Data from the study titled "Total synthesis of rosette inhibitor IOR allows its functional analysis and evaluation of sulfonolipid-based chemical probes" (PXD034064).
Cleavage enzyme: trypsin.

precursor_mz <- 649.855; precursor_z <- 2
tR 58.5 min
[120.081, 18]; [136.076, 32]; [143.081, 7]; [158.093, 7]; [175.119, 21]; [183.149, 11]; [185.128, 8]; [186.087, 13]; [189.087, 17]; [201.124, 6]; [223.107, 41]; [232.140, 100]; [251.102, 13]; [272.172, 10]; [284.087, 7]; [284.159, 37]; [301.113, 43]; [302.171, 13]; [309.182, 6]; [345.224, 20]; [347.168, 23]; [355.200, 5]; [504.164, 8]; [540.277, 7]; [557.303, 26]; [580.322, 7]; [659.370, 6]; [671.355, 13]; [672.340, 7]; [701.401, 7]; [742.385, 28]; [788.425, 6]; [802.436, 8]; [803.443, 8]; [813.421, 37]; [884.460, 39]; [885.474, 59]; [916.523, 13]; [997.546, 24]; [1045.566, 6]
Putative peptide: TSILAAANPIN[Deamidated]GR
Match probability: 99%
Modified residues: deamidation on N11; Molecular formula: C55H95N17O19; Calculated mass: 1297.6990 Da; Intensity explained: 55%; Source protein: DNA replication licensing factor MCM6 (PTSG_11588, F2TWK1); Residues: 499-511; Taxon: Salpingoeca rosetta; Measured neutral mass: 1297.695 Da; Stretches of unproven order: T1-S2, P9-I10
What each peak is:
internal AA	143.08
y1-NH3	158.09
y1	175.12
internal LA	185.13
internal AN	186.09
b2	189.09
internal SI	201.12
y2	232.14
b3-H2O	284.16
b3	302.17
y3	347.17
y5-NH3	540.28
y5	557.30
y6	671.36
y7	742.39
y8	813.42
y9	884.46
y10	997.55